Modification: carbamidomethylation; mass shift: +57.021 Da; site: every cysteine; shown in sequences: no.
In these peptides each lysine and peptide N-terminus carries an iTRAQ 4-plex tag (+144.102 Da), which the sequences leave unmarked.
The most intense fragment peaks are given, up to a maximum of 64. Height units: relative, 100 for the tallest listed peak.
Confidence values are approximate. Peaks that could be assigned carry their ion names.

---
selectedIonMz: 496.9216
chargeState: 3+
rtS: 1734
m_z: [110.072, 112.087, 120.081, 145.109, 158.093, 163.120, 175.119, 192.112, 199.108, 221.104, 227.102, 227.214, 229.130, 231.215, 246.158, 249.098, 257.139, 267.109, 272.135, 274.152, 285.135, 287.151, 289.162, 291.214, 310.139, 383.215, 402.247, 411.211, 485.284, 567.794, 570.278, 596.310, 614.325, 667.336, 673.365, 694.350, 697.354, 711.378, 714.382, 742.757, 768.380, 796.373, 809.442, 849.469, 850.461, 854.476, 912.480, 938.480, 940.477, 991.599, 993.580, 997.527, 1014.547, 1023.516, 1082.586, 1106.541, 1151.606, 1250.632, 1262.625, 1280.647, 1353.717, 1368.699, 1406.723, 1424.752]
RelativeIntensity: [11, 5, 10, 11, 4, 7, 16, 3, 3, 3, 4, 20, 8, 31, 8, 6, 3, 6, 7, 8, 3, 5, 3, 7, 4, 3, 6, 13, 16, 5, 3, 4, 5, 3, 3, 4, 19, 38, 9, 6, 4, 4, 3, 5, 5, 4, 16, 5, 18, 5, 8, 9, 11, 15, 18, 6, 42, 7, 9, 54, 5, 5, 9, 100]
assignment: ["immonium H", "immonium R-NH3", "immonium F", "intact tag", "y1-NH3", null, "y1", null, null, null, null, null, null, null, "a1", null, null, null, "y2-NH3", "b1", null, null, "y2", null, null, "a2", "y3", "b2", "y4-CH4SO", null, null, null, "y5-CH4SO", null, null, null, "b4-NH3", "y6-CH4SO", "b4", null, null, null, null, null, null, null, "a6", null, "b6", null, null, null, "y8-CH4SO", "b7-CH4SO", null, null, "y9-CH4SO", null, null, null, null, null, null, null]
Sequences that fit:
  EHFRPEM(ox)INR: firm
Modified residues: oxidation on M7
Mass error: +0.3 ppm
Bonds covered: 7 of 9
Neutral mass: 1487.743 Da
Stretches of unproven order: F3-R4, P5-E6

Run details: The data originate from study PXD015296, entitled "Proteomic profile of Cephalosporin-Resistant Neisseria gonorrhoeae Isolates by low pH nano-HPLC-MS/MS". The analysed material came from Neisseria gonorrhoeae. Experimental condition: material: cells; medium: GC agar; time: 20 h growth; extract: whole-cell lysate, tryptic peptides; itraq channels: reference strain ATCC 49226 (114) and three cephalosporin-resistant clinical isolates (115, 116, 117). The protease used was trypsin. The peptides were measured on Q Exactive.